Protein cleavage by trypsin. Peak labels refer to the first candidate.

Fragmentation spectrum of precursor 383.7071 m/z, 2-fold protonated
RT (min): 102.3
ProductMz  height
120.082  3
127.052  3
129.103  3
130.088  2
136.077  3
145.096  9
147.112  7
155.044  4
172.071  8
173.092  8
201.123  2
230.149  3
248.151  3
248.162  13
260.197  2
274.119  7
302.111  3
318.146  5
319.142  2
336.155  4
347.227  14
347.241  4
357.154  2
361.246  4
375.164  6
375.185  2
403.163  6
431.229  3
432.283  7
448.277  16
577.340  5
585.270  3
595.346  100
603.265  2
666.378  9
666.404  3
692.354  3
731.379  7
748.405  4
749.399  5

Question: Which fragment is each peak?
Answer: y1 +K (147.112), y2 +T (248.162), y3 +V (347.227), y4 +T (448.277), y5 +F (595.346), b2 +GN (172.071), b3 +F (319.142), y1-H2O (129.103), y1-NH3 (130.088), y2-H2O (230.149), y5-H2O (577.340), y6-NH3 (692.354), b2-NH3 (155.044), b3-NH3 (302.111), b4-NH3 (403.163), b6-NH3 (603.265), internal-TV (201.123), immonium F (120.082)

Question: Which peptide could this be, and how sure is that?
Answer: {"GNFTVTK": "secure, 99%"}